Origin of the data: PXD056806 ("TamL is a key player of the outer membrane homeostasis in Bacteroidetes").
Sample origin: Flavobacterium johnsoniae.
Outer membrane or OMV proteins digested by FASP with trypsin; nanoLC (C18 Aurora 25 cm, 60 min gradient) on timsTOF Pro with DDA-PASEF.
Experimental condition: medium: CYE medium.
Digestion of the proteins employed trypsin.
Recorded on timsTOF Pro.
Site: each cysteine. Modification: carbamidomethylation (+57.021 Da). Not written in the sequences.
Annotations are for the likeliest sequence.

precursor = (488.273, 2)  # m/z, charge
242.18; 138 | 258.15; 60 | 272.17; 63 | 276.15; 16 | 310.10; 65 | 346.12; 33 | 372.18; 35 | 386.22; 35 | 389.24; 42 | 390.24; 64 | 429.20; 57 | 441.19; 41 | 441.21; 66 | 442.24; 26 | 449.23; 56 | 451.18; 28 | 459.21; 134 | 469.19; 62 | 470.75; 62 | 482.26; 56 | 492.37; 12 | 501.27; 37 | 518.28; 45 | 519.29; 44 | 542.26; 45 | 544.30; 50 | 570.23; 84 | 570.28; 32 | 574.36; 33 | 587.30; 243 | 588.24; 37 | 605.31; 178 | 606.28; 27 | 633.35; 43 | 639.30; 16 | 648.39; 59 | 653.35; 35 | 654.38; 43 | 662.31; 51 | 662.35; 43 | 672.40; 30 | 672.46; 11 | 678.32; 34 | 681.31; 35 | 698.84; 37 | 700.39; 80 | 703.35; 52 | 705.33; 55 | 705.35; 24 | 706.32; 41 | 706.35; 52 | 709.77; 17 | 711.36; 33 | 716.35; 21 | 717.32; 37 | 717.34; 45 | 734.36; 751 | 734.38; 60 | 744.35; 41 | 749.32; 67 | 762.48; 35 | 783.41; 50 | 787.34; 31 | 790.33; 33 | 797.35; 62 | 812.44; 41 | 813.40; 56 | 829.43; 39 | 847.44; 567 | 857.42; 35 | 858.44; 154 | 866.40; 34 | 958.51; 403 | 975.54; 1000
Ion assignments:
- 276.15: y2 +EK
- 389.24: y3 +I
- 518.28: y4 +E
- 605.31: y5 +S
- 734.36: y6 +E
- 847.44: y7 +I
- 242.18: b2 +KI
- 587.30: b5 +ESE
- 700.39: b6 +I
- 829.43: b7 +E
- 258.15: y2-H2O
- 716.35: y6-H2O
- 717.32: y6-NH3
- 570.28: b5-NH3
- 975.54: prec
- 372.18: internal-EIE
- 459.21: internal-IESE
Proposed peptide: KIESEIEK
Probability: 99%
Chemical formula: C42H74N10O16; Calculated mass: 974.5284 Da; Matched intensity: 54%; Precursor neutral mass: 974.531 Da; Order not shown by the fragments: none